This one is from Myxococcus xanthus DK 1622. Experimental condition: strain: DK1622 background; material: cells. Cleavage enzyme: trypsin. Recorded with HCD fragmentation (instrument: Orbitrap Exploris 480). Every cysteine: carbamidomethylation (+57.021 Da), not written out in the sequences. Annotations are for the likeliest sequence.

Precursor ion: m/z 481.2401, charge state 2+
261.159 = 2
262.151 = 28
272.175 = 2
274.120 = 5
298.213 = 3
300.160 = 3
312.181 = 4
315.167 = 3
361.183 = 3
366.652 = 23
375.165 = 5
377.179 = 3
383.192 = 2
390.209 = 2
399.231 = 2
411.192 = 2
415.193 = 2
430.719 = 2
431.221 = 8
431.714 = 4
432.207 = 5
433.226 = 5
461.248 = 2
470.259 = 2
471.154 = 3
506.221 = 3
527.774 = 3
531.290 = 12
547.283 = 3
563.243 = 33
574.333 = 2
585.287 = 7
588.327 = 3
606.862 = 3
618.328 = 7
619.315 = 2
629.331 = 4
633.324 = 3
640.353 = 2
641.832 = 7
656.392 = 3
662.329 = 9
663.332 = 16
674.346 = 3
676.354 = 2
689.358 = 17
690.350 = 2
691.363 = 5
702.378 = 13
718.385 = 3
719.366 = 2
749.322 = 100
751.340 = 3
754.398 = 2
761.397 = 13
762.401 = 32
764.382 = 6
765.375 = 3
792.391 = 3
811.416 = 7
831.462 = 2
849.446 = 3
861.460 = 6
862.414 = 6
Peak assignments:
y2	262.15
y3	377.18
y4	506.22
y5	563.24
y6	749.32
y6(2+)	375.17
y7	862.41
y6-NH3(2+)	366.65
Top candidate: VIWGEDSR, probability 0.70 / VLWGEDSR, probability 0.30
I/L variants: identical fragment masses.
Another precursor seems to contribute: VVVMVAGER (2+, m/z 480.27): b3 298.21, y3 361.18, y5 531.29, y6 662.33, y7 761.40